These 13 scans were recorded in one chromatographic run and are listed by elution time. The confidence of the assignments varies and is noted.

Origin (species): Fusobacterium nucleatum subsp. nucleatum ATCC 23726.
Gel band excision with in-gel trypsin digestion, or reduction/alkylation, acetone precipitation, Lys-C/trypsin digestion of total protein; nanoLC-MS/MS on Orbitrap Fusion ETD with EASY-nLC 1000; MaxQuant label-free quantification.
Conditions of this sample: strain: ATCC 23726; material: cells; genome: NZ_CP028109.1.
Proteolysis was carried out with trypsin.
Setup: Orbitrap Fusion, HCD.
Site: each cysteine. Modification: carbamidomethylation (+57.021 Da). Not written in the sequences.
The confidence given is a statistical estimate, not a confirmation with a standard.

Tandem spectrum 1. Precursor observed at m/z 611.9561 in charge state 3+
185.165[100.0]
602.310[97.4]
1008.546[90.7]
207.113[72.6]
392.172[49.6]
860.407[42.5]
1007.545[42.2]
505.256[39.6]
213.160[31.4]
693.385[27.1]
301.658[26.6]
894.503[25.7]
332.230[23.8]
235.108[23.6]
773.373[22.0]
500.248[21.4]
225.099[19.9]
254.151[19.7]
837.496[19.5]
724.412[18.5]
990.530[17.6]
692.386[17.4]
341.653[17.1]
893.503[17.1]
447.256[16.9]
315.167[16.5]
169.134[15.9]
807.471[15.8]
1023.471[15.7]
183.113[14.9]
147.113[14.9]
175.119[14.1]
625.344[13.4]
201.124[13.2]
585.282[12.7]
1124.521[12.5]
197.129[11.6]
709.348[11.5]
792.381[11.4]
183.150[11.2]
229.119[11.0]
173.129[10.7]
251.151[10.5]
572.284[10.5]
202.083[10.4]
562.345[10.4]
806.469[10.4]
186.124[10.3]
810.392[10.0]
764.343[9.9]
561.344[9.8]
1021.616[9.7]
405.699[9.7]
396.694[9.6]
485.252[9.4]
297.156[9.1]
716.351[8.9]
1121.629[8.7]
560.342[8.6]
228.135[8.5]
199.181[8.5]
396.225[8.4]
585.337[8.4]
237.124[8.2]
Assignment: SFLHSHTYSGNPLGCR picked at isotope +1 (confidence 99%)
Modified residues: only the fixed ones | Protein: Adenosylmethionine-8-amino-7-oxononanoate aminotransferase (bioA, D5RA44) | Protein positions: 316-331
Peaks accounted for: 175.119 y1, 207.113 a2, 235.108 b2, 301.658 y5^2+, 392.172 y3, 396.694 b7-H2O^2+, 405.699 b7^2+, 485.252 b4, 505.256 y4, 572.284 b5, 585.282 y5-NH3, 602.310 y5, 709.348 b6, 716.351 y6, 773.373 y7, 792.381 b7-H2O, 810.392 b7, 860.407 y8, 1023.471 y9, 1124.521 y10

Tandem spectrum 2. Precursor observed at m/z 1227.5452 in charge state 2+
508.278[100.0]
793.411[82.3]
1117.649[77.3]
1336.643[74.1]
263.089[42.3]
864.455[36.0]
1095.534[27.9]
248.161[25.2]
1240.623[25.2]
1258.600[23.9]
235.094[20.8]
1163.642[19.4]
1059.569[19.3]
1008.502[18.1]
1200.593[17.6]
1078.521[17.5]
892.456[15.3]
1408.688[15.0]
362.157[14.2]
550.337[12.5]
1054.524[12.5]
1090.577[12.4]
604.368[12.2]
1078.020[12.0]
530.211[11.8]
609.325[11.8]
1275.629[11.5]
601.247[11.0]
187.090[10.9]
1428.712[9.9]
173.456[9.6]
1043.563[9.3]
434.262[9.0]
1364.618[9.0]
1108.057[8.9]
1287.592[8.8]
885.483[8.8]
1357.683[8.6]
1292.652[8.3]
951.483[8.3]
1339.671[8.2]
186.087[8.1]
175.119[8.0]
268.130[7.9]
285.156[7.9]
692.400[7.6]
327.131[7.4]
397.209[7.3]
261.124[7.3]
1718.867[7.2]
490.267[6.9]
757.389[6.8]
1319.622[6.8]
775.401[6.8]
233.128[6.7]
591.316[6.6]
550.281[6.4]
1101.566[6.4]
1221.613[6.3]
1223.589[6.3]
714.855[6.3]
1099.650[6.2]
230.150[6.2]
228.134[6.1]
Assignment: MMVANASGCSSVYSGSAPSTPYTK picked at isotope +1 (confidence 98%)
Modified residues: only the fixed ones | Protein: Pyruvate synthase (nifJ, D5RDA3) | Protein positions: 846-869
Peaks accounted for: 186.087 int AN, 230.150 y2-H2O, 233.128 int PY-CO, 235.094 a2, 248.161 y2, 261.124 int PY, 263.089 b2, 285.156 int VAN, 362.157 b3, 490.267 y4-H2O, 508.278 y4, 530.211 b5-NH3, 591.316 y5-H2O, 601.247 b6-NH3, 609.325 y5, 775.401 y7-H2O, 793.411 y7, 864.455 y8, 951.483 y9, 1008.502 y10, 1095.534 y11, 1258.600 y12

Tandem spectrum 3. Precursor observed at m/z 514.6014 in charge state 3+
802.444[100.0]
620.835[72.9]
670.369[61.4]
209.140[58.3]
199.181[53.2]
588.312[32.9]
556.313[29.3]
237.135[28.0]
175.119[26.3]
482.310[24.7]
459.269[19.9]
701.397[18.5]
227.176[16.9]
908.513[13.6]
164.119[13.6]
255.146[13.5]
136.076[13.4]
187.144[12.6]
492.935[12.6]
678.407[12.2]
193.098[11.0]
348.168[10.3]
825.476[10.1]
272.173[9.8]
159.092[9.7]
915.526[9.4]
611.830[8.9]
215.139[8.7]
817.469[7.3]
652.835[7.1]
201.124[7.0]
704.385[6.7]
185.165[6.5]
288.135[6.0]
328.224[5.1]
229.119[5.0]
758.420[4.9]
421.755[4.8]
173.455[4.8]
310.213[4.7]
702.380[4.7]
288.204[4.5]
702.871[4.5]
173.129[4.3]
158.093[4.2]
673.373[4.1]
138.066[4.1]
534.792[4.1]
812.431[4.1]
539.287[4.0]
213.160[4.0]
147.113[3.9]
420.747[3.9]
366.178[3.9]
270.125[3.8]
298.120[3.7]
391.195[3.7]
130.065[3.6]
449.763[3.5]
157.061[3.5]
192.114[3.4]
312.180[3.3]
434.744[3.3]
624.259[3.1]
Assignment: HVEWM(ox)FGRPIPR picked at isotope +1 (confidence 99%)
Modified residues: oxidation on M5 | Protein: Uncharacterized protein (HMPREF0397_0245, D5RAL0) | Protein positions: 210-221
Peaks accounted for: 158.093 y1-NH3, 159.092 immonium W, 175.119 y1, 209.140 a2, 237.135 b2, 255.146 y2-NH3, 272.173 y2, 348.168 b3-H2O, 366.178 b3, 421.755 y7^2+, 482.310 y4, 492.935 prec-CH4SO^3+, 556.313 y9-CH4SO^2+, 588.312 y9^2+, 620.835 y10-CH4SO^2+, 652.835 y10^2+, 678.407 y6-NH3, 825.476 y7-NH3

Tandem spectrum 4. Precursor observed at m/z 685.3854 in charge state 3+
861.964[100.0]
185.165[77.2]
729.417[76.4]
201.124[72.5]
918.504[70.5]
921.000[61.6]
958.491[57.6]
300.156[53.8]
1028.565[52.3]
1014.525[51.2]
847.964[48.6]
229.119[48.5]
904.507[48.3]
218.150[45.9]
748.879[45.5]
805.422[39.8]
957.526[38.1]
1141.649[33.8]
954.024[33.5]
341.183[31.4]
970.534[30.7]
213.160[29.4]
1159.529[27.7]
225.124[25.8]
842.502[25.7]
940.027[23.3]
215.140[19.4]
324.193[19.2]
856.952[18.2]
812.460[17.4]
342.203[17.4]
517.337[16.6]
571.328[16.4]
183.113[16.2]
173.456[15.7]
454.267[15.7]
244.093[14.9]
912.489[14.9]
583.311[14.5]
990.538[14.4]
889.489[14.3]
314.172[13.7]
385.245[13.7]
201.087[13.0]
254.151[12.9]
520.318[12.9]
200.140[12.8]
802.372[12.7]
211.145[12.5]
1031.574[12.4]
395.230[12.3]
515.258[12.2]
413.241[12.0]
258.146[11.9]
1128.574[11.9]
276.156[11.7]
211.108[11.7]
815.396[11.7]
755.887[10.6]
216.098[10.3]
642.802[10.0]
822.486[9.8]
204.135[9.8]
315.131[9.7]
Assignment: IVSGAIRDSDNPRDLLIAK picked at isotope +1 (confidence 99%)
Modified residues: none | Protein: Citrate lyase alpha chain (citF, D5RB15) | Protein positions: 244-262
Peaks accounted for: 185.165 a2, 200.140 y2-H2O, 201.124 y2-NH3, 213.160 b2, 216.098 int SGA, 218.150 y2, 229.119 int DL, 342.203 int DLL, 520.318 y9^2+, 748.879 b14^2+, 805.422 b15^2+, 812.460 b8, 861.964 b16^2+, 912.489 y17-NH3^2+, 918.504 b17^2+, 921.000 y17^2+, 954.024 b18^2+, 970.534 y18^2+, 1014.525 b10, 1128.574 b11

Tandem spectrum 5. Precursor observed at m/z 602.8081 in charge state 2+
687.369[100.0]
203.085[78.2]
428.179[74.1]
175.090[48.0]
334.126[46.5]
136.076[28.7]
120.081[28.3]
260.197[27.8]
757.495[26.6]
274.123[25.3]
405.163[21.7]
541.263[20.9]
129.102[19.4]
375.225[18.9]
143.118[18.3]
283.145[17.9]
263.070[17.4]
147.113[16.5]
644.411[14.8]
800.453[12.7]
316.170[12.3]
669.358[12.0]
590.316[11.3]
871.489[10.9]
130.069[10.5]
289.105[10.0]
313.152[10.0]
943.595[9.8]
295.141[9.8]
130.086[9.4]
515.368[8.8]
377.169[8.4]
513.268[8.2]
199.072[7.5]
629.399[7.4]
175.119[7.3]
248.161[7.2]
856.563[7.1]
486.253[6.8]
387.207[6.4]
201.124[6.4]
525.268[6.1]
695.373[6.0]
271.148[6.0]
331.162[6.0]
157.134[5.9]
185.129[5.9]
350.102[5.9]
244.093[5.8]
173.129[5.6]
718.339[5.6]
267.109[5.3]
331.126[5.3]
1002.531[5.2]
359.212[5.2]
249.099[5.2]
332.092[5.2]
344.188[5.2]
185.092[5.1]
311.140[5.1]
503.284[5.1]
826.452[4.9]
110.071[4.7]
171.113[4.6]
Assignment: MAMAIPSQN(deam)LK (confidence 99%)
Modified residues: deamidation on N9 | Protein: Lipoprotein (HMPREF0397_0888, D5RCF3) | Protein positions: 84-94
Peaks accounted for: 129.102 y1-H2O, 130.086 y1-NH3, 147.113 y1, 157.134 int AI-CO, 175.090 a2, 185.092 int PS, 185.129 int AI, 203.085 b2, 244.093 int QN(deam), 260.197 y2, 274.123 int AMA, 295.141 int PSQ-H2O, 313.152 int PSQ, 316.170 int MAI, 331.126 int SQN(deam), 334.126 b3, 344.188 y6^2+, 375.225 y3, 377.169 a4, 387.207 int AMAI, 405.163 b4, 428.179 int PSQN(deam), 486.253 y4-NH3, 503.284 y4, 541.263 int PSQN(deam)L, 590.316 y5, 669.358 y6-H2O, 687.369 y6, 800.453 y7, 871.489 y8, 1002.531 y9

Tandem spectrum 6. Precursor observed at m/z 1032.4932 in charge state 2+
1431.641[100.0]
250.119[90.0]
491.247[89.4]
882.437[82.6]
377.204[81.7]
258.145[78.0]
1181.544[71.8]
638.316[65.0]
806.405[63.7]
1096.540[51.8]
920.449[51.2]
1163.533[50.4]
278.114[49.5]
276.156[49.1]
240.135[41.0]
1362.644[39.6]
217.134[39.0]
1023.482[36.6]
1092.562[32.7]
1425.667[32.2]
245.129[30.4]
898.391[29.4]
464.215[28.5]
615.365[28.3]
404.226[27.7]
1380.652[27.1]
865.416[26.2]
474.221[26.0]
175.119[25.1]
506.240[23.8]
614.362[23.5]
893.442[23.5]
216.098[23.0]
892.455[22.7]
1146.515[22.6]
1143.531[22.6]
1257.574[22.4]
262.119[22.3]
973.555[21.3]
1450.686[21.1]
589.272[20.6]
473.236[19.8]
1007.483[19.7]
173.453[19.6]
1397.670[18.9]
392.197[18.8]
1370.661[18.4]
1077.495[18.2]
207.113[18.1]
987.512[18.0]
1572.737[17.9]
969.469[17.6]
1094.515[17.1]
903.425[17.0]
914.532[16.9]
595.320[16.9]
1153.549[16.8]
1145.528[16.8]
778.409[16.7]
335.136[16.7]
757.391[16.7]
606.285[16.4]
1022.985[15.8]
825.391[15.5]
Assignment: YTQAISMNPNFAESYLGR picked at isotope +2 (confidence 50%) / anything else (confidence 50%)
Peaks accounted for: 175.119 y1, 464.215 b4, 595.320 y5, 1022.985 prec-NH3^2+, 1023.482 prec-NH3^2+ isotope, 1153.549 y10, 1380.652 y12-H2O

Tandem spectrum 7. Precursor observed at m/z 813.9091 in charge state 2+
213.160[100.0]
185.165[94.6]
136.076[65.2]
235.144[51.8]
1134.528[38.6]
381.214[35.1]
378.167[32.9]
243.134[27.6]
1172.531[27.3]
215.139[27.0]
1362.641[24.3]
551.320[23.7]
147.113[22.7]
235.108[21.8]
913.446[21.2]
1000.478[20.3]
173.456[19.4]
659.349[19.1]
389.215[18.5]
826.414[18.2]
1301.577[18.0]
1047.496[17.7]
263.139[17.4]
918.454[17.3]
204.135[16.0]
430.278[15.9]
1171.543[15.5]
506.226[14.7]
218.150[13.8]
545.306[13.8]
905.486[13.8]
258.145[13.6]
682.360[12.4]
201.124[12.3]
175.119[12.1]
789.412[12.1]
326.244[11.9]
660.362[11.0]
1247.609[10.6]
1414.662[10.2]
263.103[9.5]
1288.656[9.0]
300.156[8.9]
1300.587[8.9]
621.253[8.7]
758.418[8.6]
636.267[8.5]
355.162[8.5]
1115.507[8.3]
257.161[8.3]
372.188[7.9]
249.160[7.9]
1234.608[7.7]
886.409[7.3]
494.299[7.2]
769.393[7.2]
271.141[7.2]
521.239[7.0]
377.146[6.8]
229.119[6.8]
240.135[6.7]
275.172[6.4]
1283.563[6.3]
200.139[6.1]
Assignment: IVIEGN(deam)SSGSMGIYAK (confidence 99%)
Modified residues: deamidation on N6 | Protein: Outer membrane autotransporter barrel domain protein (HMPREF0397_1639, D5REK4) | Protein positions: 627-642
Peaks accounted for: 136.076 immonium Y, 147.113 y1, 185.165 a2, 200.139 y2-H2O, 201.124 y2-NH3, 213.160 b2, 215.139 int IE-CO, 218.150 y2, 235.108 int YA, 243.134 int IE, 300.156 int IEG, 326.244 b3, 381.214 y3, 494.299 y4, 551.320 y5, 682.360 y6, 769.393 y7, 826.414 y8, 913.446 y9, 1000.478 y10, 1115.507 y11, 1172.531 y12, 1283.563 y13-H2O, 1301.577 y13, 1414.662 y14

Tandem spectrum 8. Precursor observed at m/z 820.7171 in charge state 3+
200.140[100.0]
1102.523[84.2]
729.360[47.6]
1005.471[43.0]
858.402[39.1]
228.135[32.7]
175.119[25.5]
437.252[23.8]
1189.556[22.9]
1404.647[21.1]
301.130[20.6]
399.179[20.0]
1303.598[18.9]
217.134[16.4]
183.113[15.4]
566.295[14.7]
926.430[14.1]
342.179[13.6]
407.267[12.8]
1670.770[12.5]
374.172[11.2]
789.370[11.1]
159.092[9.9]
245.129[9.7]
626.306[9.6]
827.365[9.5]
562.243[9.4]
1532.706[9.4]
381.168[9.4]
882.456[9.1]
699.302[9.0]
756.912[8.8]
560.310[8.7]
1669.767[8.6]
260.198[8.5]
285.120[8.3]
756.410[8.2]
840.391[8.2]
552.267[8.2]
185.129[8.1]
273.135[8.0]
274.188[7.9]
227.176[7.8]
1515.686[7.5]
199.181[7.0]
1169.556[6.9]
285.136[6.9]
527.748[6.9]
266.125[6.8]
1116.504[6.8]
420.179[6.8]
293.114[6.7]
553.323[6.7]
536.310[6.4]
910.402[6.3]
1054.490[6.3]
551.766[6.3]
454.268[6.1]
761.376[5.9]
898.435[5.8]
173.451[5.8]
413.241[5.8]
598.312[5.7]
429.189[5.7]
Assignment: NINFHYHQTNSPFEYEYVR picked at isotope +2 (confidence 99%)
Modified residues: none | Protein: VacJ-like protein (HMPREF0397_2113, D5RFX8) | Protein positions: 226-244
Peaks accounted for: 175.119 y1, 200.140 a2, 217.134 int PF-CO, 228.135 b2, 245.129 int PF, 266.125 int HQ, 273.135 int HY-CO, 274.188 y2, 285.136 int FH, 293.114 int EY, 301.130 int HY, 342.179 b3, 374.172 int PFE, 399.179 int NFH, 429.189 int YHQ, 437.252 y3, 527.748 b8^2+, 551.766 y8^2+, 552.267 y8^2+ isotope, 562.243 int NFHY, 566.295 y4, 598.312 a5, 626.306 b5, 729.360 y5, 761.376 a6, 789.370 b6, 840.391 y6-H2O, 858.402 y6, 898.435 a7, 926.430 b7, 1005.471 y7, 1054.490 b8, 1102.523 y8, 1189.556 y9, 1303.598 y10, 1404.647 y11, 1515.686 y12-NH3, 1532.706 y12, 1669.767 y13, 1670.770 y13 isotope

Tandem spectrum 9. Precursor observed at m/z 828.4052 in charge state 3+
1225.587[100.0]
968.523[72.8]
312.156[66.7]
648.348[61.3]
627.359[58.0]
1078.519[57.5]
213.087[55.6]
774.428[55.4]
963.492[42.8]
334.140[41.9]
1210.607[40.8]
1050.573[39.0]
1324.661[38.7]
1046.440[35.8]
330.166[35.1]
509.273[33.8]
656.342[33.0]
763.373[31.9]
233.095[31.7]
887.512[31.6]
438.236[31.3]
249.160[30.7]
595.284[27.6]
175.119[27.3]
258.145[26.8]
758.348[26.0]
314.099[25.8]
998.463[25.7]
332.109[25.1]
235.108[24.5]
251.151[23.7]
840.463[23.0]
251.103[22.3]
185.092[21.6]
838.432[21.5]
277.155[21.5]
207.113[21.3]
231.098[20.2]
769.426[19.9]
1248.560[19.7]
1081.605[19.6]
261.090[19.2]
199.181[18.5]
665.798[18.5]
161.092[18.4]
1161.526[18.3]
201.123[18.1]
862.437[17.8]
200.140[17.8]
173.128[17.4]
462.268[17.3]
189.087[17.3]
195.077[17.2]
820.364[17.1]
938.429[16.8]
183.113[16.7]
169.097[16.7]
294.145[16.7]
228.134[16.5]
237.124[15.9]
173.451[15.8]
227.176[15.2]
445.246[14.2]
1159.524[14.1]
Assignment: LHTNEYCQLN(deam)GAIGAALFAYQK (confidence 65%) / LHTNEYCQLNGAIGAALFAYQK picked at isotope +1 (confidence 15%) / IHTNEYCQLNGAIGAALFAYQK picked at isotope +1 (confidence 15%)
Peaks accounted for, taking the likeliest candidate: 251.151 b2, 258.145 y2-NH3, 438.236 y3, 509.273 y4, 595.284 b5, 656.342 y5, 758.348 b6, 769.426 y6, 840.463 y7, 968.523 y9, 1046.440 b8, 1081.605 y10, 1159.524 b9

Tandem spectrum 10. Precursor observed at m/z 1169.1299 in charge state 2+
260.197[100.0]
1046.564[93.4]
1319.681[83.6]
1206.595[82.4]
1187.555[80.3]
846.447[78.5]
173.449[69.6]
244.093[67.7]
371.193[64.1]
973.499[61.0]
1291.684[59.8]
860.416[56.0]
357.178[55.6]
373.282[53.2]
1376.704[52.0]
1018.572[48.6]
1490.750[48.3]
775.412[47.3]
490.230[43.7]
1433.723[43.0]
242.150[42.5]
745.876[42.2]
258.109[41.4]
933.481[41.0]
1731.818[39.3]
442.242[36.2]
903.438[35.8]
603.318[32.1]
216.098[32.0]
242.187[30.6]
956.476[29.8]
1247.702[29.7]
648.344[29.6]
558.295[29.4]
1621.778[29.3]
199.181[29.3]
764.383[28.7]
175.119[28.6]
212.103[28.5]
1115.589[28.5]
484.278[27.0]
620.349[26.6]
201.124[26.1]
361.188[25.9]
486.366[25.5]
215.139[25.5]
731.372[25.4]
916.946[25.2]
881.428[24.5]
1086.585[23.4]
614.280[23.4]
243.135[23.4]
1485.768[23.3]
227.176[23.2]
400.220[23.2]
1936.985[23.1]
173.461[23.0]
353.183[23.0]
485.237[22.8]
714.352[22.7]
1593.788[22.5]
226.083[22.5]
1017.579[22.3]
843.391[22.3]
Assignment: RGVEYGLASLCIGGGMGTALILK picked at isotope +1 (confidence 99%)
Modified residues: only the fixed ones | Protein: Acetyl-CoA C-acetyltransferase (atoB, D5RE94) | Protein positions: 377-399
Peaks accounted for: 199.181 int LI-CO, 201.124 int SL, 227.176 int LI, 242.150 int GLA, 242.187 y2-H2O, 260.197 y2, 373.282 y3, 442.242 b4, 486.366 y4, 745.876 b15^2+, 775.412 b7, 846.447 b8, 881.428 b18-H2O^2+, 916.946 b19-H2O^2+, 933.481 b9, 1017.579 y11, 1018.572 a10, 1046.564 b10, 1206.595 b11, 1291.684 a12, 1319.681 b12, 1376.704 b13, 1433.723 b14, 1490.750 b15, 1593.788 a16, 1621.778 b16

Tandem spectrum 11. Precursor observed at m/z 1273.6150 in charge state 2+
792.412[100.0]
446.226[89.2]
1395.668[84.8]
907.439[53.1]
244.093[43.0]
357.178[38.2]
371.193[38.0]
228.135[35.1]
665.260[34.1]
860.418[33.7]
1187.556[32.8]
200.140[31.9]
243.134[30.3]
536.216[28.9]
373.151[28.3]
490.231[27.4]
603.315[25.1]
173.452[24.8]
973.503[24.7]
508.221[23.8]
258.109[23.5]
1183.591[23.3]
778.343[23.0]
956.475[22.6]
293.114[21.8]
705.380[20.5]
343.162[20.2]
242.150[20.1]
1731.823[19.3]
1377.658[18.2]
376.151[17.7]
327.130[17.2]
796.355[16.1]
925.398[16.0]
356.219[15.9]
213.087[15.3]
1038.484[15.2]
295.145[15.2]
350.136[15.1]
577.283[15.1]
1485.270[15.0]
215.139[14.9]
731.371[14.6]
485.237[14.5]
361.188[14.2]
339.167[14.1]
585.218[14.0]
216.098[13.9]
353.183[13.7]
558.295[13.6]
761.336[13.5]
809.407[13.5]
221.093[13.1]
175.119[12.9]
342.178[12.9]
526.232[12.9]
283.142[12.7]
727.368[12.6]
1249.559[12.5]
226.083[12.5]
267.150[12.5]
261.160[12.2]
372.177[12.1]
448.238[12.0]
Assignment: EGFGYELELIPDYLN(deam)SKETAEK (confidence 90%)
Modified residues: deamidation on N15 | Protein: 4-phosphoerythronate dehydrogenase (pdxB, D5RE86) | Protein positions: 23-44
Peaks accounted for: 350.136 int GYE, 356.219 int LEL, 372.177 int ELE, 373.151 b4-H2O, 376.151 int PDY, 446.226 int SKET, 448.238 y4, 536.216 b5-H2O, 577.283 y5, 665.260 b6-H2O, 705.380 y6, 778.343 b7-H2O, 792.412 y7, 796.355 b7, 907.439 y8, 925.398 b8, 1038.484 b9, 1183.591 y10, 1377.658 y12-H2O, 1395.668 y12

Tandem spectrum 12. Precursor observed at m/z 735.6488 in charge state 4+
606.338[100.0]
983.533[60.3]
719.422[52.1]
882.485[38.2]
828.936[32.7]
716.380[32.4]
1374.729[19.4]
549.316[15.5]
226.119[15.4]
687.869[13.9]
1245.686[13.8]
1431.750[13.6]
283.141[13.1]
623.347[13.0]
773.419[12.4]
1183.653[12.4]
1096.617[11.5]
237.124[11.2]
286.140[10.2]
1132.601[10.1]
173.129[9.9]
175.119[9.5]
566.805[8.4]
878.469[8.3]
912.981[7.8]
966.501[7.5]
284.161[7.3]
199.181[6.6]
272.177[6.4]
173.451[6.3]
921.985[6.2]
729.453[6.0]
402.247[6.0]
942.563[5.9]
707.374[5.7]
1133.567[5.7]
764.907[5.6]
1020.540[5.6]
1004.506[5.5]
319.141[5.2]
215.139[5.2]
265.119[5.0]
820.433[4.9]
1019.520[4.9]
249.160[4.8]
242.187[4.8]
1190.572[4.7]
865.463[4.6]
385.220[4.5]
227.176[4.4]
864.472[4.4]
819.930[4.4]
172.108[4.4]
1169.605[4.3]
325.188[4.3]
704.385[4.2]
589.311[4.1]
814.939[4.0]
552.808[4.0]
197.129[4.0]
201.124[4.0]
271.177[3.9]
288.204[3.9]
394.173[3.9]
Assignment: LKEDERFTLLEGPQVSITYLGFNLR picked at isotope +1 (confidence 99%)
Modified residues: none | Protein: ABC transporter, substrate-binding protein, family 5 (oppA3, D5RBV3) | Protein positions: 257-281
Peaks accounted for: 173.129 int SI-CO, 175.119 y1, 197.129 int TL-H2O, 199.181 int LL-CO, 201.124 int SI, 215.139 int TL, 226.119 int PQ, 227.176 int LL, 237.124 int TY-CO, 242.187 b2, 265.119 int TY, 271.177 y2-NH3, 283.141 int GPQ, 288.204 y2, 319.141 int GFN, 325.188 int PQV, 385.220 y3-NH3, 402.247 y3, 549.316 y4, 566.805 b9^2+, 589.311 y5-NH3, 606.338 y5, 623.347 b10^2+, 687.869 b11^2+, 707.374 b12-H2O^2+, 716.380 b12^2+, 719.422 y6, 764.907 b13^2+, 819.930 b14-H2O^2+, 820.433 b14-H2O^2+ isotope, 828.936 b14^2+, 865.463 y7-NH3, 878.469 b15^2+, 882.485 y7, 912.981 b16-H2O^2+, 921.985 b16^2+, 966.501 y8-NH3, 983.533 y8, 1019.520 b8, 1020.540 b18-NH3^2+, 1096.617 y9, 1132.601 b9, 1183.653 y10, 1245.686 b10, 1374.729 b11, 1431.750 b12

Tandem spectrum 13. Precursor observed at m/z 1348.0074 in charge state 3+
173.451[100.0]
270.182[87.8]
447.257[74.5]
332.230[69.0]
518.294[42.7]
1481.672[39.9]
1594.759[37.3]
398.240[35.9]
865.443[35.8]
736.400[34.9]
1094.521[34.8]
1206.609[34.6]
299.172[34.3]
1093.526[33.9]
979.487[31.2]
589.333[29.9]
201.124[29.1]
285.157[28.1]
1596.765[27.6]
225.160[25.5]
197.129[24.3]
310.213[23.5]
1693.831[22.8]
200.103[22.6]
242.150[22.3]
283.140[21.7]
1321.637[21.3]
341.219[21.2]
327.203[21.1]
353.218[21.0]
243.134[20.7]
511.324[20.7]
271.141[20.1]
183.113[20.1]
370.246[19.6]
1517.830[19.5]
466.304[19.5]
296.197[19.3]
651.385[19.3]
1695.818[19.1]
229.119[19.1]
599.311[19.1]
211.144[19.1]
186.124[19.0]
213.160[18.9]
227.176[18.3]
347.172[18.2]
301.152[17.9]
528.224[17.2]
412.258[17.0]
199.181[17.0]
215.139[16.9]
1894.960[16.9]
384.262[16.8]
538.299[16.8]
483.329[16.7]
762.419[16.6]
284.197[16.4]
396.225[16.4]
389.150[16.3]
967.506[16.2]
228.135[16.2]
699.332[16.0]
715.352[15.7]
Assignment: no confident match